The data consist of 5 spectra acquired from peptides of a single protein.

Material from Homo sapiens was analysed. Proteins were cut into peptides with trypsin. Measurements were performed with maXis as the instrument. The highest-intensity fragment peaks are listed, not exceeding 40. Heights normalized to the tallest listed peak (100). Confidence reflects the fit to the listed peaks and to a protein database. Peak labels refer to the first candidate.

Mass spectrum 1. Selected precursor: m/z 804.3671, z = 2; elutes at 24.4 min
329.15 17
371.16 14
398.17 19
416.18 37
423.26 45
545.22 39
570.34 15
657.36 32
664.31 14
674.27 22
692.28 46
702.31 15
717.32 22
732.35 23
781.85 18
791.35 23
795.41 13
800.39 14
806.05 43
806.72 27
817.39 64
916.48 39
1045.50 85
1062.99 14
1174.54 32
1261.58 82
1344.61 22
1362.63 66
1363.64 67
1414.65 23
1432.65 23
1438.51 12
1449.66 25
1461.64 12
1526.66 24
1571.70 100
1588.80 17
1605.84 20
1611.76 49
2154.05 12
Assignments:
mz,ion
423.26,y3
570.34,y4
657.36,y5
817.39,y6
916.48,y7
1045.50,y8
1174.54,y9
1261.58,y10
1362.63,y11
1449.66,y12
692.28,b6
791.35,b7
1461.64,b12
1344.61,y11-H2O
1432.65,y12-NH3
329.15,b3-H2O
416.18,b4-H2O
545.22,b5-H2O
674.27,b6-H2O
1363.64,y11+i
Best candidate: [Carbamidomethyl]-TSTSEEVC[Carbamidomethyl]SFYLK (confidence 85%); something unlisted (confidence 15%)

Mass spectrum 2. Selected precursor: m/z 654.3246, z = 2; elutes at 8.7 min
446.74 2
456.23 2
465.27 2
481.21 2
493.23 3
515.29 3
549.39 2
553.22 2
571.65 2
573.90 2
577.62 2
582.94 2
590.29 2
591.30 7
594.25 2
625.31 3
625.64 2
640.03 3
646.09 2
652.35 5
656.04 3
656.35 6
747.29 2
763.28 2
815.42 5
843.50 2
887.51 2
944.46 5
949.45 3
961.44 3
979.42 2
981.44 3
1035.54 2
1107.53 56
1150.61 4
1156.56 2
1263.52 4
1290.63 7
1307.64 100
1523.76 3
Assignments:
mz,ion
515.29,y4
652.35,y5
815.42,y6
944.46,y7
1107.53,y8
493.23,b4
949.45,b7
1307.64,p
Best candidate: TVYEYHRPDK (confidence 99%)

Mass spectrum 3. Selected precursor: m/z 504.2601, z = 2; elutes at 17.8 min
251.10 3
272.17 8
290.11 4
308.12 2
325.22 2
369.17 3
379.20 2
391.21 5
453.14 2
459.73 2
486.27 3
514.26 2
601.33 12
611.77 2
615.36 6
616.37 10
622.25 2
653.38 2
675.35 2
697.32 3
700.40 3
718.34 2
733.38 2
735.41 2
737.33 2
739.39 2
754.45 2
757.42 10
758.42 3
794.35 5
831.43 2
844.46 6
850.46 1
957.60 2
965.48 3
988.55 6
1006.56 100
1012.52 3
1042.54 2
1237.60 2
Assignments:
mz,ion
272.17,y2
601.33,y5
700.40,y6
757.42,y7
844.46,y8
251.10,b2
308.12,b3
290.11,b3-H2O
718.34,b7-H2O
Best candidate: YSGVTLDPR (confidence 99%)

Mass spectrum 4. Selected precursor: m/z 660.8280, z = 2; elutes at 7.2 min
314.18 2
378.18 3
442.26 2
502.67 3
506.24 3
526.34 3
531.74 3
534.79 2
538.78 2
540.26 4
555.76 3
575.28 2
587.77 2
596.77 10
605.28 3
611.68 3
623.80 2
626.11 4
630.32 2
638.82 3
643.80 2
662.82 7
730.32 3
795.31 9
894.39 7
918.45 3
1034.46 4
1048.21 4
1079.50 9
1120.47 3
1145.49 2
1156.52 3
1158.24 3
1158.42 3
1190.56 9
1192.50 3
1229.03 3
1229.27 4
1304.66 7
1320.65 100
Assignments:
mz,ion
378.18,y3
506.24,y5
795.31,y7
894.39,y8
1079.50,y9
526.34,b4
587.77,b10^2
531.74,y9-NH3^2
1156.52,b10-H2O
Best candidate: IQK[Carbamidomethyl]VC[Carbamidomethyl]EGAAC[Carbamidomethyl]K (confidence 85%); something unlisted (confidence 15%)

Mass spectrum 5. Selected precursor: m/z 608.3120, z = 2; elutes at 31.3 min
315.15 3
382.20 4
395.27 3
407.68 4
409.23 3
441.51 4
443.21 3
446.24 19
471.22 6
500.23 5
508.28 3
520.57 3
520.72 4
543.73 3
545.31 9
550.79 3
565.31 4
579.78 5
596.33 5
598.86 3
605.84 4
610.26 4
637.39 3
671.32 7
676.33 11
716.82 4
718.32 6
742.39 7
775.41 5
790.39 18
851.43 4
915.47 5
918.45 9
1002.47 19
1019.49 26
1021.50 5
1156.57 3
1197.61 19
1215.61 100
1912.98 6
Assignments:
mz,ion
446.24,y4
545.31,y5
790.39,y7
918.45,y8
1019.49,y9
671.32,b6
1002.47,y9-NH3
Best candidate: PVTQNMVPSSR (confidence 99%)

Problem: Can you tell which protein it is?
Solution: Complement C5 (C5, P01031).